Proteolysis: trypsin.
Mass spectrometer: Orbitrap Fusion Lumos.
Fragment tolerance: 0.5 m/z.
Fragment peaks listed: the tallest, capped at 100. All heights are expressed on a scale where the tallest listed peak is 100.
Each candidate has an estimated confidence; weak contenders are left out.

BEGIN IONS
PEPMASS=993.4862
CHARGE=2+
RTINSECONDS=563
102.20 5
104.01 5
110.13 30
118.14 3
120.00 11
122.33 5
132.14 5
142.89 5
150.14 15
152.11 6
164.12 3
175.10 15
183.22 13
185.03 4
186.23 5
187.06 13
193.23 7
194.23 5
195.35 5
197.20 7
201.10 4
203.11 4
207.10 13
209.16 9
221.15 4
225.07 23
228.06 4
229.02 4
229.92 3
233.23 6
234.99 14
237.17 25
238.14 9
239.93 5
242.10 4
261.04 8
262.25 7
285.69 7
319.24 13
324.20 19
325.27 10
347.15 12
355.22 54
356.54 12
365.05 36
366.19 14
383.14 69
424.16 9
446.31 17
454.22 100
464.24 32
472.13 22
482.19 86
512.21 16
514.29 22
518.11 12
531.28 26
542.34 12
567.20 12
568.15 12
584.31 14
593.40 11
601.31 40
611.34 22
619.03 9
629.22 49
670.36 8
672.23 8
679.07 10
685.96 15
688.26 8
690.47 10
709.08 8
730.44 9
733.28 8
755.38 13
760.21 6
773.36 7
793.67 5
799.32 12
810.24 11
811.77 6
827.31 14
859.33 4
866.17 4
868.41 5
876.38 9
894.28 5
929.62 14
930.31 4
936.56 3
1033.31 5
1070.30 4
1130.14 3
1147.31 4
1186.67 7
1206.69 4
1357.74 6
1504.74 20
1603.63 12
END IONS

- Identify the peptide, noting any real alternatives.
  GTSHVFPINPYGGQPC[+57.0215]VR
Confidence: confident
Competing matches: none

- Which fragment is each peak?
  110.13 is immonium H, 120.00 is immonium F, 175.10 is y1, 228.06 is b3-H2O, 355.22 is a4, 365.05 is b4-H2O, 383.14 is b4, 454.22 is a5, 464.24 is b5-H2O, 482.19 is b5, 514.29 is y4-NH3, 531.28 is y4, 601.31 is a6, 611.34 is b6-H2O, 629.22 is b6, 755.38 is y7-H2O, 773.36 is y7, 1357.74 is y12, 1504.74 is y13

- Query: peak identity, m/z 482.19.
  The peak at m/z 482.19 comes from b5, that is, the first 5 residues (GTSHV), charge 1+.

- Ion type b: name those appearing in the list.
  b4, b5 and b6.